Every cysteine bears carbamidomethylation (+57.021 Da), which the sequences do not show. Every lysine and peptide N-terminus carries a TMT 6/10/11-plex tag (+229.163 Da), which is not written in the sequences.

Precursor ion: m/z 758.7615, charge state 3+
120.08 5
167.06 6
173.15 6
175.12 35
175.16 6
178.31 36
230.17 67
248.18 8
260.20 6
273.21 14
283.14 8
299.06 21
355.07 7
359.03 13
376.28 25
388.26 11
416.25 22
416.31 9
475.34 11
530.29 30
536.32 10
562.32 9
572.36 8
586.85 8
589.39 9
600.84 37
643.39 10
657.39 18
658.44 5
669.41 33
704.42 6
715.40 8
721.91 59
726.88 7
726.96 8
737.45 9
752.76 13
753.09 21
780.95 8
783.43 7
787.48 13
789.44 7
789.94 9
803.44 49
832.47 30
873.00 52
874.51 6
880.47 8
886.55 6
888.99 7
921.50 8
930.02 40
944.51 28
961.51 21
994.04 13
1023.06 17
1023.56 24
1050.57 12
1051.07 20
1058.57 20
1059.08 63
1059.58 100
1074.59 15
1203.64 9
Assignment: WNPSKEIEYPGQVLR
Confidence in the match: near certain, 99%
Mods: only the fixed ones; Calculated monoisotopic mass: 2273.2574 Da; Precursor error: +2.3 ppm; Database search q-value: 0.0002; Neutral mass: 2273.263 Da
Labelled peaks:
mz,ion
175.12,y1
230.17,tag ion
283.14,int PGQ
388.26,a1
416.25,b1
530.29,b2
536.32,b5++
600.84,b6++
657.39,b7++
669.41,y6
721.91,b8++
752.76,p-H2O+++
753.09,p-NH3+++
780.95,y11++
803.44,b9++
832.47,y7
873.00,y13++
880.47,b11++
921.50,y14-NH3++
930.02,y14++
944.51,b12++
961.51,y8
994.04,b13++
1074.59,y9
1203.64,y10

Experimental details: The analysed material came from Arabidopsis thaliana. Recorded for this sample: strain: Col-4; material: seedlings; genotype: wild type; medium: half-strength Murashige and Skoog, 1% sucrose, agar; fraction: 5. Cleaved with trypsin. The measurements used Orbitrap Fusion Lumos as the mass spectrometer and HCD for fragmentation.